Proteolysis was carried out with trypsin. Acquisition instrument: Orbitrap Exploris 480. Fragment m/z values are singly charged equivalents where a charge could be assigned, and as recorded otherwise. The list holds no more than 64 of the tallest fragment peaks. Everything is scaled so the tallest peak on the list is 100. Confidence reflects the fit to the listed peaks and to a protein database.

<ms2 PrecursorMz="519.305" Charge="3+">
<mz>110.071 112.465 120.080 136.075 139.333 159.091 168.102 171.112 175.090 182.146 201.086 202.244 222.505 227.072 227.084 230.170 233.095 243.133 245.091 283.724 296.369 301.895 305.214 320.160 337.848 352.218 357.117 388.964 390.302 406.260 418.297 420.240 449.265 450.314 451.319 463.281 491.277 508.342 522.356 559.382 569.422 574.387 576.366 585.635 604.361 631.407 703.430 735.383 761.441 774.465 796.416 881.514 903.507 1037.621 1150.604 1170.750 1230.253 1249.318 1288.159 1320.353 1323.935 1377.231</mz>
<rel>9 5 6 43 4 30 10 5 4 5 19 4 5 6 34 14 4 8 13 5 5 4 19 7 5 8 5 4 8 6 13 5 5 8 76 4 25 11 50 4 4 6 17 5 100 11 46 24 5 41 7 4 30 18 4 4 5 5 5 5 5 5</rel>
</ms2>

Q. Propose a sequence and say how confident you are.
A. (+304.21)-EGIVAEMAK(+304.21)
Reliability: confident
Lower-ranked matches: none close

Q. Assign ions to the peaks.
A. GI internal 171.112, AE internal 201.086, intact tag 305.214, a1 406.260, y1 451.319, a2 463.281, b2 491.277, y2 522.356, a3 576.366, b3 604.361, b4 703.430, b5 774.465, b6 903.507

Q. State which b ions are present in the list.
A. b2, b3, b4, b5 and b6.

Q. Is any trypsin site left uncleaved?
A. Missed sites: 0.